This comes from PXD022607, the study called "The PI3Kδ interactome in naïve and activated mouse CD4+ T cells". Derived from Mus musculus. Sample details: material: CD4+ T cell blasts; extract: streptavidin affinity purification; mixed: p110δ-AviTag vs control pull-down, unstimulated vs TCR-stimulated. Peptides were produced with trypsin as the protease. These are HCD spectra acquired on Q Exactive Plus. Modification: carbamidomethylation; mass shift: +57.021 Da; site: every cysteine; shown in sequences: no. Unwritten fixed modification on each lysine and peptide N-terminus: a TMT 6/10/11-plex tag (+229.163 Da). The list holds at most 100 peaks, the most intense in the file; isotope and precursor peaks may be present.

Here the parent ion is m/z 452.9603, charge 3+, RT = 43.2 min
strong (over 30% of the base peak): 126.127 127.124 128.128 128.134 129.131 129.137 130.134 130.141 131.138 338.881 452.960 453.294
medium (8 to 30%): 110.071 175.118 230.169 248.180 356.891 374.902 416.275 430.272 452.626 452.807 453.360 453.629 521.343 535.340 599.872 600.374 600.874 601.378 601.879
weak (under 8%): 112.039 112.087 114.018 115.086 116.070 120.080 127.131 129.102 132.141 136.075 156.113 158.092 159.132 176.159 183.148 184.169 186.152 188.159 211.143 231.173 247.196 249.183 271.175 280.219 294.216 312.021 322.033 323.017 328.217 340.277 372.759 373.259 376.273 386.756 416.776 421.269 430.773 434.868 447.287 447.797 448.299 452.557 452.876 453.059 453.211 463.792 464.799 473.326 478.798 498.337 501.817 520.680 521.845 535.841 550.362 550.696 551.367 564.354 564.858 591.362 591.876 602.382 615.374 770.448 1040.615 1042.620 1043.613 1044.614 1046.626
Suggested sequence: KGQSPLLR (99%)
PTMs: only the fixed ones
Molecular formula: C55[13C]8H111N15[15N]2O15
Error: -4.7 ppm
Cleavages seen: 6 of 7
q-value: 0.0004
Neutral mass: 1355.859 Da
Order not fixed by the main ion series: G2-Q3
Fragment ions: imm. R-NH3 112.087 | reporter ion 126.127 | reporter ion 127.124 | reporter ion 127.131 | reporter ion 128.128 | reporter ion 128.134 | reporter ion 129.131 | reporter ion 129.137 | reporter ion 130.134 | reporter ion 130.141 | reporter ion 131.138 | reporter ion 13C 132.141 | y1-NH3 158.092 | y1 175.118 | cleaved tag 230.169 | cleaved tag 13C 231.173 | y2-NH3 271.175 | b1++ 294.216 | b3++ 386.756 | b4-H2O++ 421.269 | b4++ 430.272 | b4++ 13C 430.773 | prec-NH3+++ 447.287 | prec+++ 452.960 | prec+++ 13C 453.294 | prec+++ 13C2 453.629 | b5++ 478.798 | y4 498.337 | b6++ 535.340 | b6++ 13C 535.841 | b7++ 591.876 | y7 770.448